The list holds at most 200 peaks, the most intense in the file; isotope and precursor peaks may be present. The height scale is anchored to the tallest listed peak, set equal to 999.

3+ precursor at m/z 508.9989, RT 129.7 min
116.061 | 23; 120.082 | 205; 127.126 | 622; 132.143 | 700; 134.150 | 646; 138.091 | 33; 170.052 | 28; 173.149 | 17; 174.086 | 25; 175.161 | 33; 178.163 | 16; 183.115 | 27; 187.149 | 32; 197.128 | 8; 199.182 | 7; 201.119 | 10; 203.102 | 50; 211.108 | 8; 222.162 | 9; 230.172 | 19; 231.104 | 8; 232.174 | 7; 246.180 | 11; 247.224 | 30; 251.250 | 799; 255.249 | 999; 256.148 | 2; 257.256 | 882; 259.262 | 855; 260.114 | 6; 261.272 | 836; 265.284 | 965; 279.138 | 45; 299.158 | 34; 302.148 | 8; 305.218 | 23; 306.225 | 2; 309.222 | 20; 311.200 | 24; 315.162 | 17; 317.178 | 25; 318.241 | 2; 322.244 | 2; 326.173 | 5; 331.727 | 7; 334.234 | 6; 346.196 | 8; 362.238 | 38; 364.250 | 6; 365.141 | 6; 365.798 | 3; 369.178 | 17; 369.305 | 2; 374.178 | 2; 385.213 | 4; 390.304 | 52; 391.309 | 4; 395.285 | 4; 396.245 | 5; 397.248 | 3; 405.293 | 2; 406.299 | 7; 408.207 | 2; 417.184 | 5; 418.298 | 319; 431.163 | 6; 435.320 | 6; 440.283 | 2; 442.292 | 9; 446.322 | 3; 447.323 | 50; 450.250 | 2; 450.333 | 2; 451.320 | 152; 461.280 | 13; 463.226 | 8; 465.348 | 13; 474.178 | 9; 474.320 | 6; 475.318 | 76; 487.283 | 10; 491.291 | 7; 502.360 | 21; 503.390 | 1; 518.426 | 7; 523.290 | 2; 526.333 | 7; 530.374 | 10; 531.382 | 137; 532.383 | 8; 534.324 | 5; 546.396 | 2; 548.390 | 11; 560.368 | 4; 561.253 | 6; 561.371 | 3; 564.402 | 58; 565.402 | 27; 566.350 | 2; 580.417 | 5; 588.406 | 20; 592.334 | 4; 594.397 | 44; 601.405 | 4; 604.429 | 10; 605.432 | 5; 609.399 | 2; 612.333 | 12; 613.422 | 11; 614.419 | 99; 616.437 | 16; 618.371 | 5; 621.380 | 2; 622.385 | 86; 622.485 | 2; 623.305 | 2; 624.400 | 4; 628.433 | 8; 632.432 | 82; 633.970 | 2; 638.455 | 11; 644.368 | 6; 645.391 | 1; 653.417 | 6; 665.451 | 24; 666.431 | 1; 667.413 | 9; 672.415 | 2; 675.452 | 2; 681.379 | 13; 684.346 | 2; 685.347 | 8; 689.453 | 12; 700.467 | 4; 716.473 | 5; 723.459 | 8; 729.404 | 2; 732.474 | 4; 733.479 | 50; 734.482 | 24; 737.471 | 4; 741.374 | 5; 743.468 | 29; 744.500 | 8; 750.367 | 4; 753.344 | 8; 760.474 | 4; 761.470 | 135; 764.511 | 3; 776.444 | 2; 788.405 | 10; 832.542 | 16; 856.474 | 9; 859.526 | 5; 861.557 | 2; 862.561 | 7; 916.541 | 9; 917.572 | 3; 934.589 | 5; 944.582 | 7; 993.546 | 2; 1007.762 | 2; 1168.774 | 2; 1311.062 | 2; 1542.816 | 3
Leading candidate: [TMTpro]-LLTEVTLK[TMTpro]
Confidence in the match: fairly confident, 90%
Alternatives: none
Modifications: a TMTpro tag on the N-terminus and a TMTpro tag on K8 | Chemical formula: C58[13C]14H127N11[15N]4O19 | Precursor error: -2.3 ppm | Explained intensity: 31% | Bonds covered: 7 of 7 | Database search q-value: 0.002 | From protein: Phenylalanine--tRNA ligase alpha subunit (Farsa, G3HCX7) | Position in protein: 164-171 | Precursor neutral mass: 1523.975 Da | Residues whose order the peaks leave open: none
Assigned peaks: y1 = 451.320, y2 = 564.402, y3 = 665.451, b1 = 418.298, b2 = 531.382, b3 = 632.432, b4 = 761.470, y2-18 = 546.396, b3-18 = 614.419, b4-18 = 743.468, a1 = 390.304, a2 = 503.390, a3 = 604.429, a4 = 733.479, tag reporter = 127.126, tag reporter = 132.143, tag reporter = 134.150, a1 M+1 = 391.309, b2 M+1 = 532.383, y2 M+1 = 565.402, a3 M+1 = 605.432, a4 M+1 = 734.482

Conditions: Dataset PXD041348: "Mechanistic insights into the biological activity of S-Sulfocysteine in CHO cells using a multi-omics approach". Sample from Cricetulus griseus. Cell pellets lysed in RIPA, reduced/alkylated, on-bead trypsin digestion (KingFisher), TMTpro 16plex labeling, mixed, high-pH reversed-phase fractionation; nanoLC on Aurora C18 column with timsTOF Pro in DDA-PASEF positive mode. The sample: run type: fraction series; strain: CHO-K1 GS; material: cells; extract: tryptic peptides, high pH reversed-phase fraction; fraction: fraction 4. Cleavage enzyme: trypsin. The instrument used was timsTOF Pro.